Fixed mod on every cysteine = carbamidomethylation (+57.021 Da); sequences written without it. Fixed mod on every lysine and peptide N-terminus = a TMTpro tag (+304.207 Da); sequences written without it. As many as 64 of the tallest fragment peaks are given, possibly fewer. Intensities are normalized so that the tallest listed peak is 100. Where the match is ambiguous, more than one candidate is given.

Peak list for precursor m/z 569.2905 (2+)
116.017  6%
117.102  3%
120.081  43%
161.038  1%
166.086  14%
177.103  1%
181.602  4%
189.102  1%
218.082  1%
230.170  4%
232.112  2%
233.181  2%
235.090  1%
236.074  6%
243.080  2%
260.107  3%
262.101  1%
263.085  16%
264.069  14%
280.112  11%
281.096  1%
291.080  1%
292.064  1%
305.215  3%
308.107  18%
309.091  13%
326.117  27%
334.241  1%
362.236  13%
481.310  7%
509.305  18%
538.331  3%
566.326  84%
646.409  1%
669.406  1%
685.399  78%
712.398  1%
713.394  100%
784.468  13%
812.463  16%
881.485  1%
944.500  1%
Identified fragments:
y1 +F 166.086
y2 +C 326.117
b1 +G 362.236
b2 +F 509.305
b3 +G 566.326
b4 +F 713.394
b5 +V 812.463
y2-H2O 308.107
a1 334.241
a2 481.310
a3 538.331
a4 685.399
a5 784.468
int VC-CO 232.112
int VC 260.107
imm. F 120.081
tag ion 305.215
Match: GFGFVCF
Probability correct: 0.99
PTMs: only the fixed ones | Formula: C49[13C]7H77N9[15N]2O12S | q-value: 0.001 | Order not shown by the fragments: none

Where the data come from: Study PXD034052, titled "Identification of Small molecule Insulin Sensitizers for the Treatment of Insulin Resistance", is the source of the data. The origin of the sample is Mus musculus. The sample: multiplex: pooled TMTpro-16plex channels of mixed experimental conditions. Protein digestion was performed with trypsin. MS/MS on Orbitrap Eclipse, fragmentation by HCD.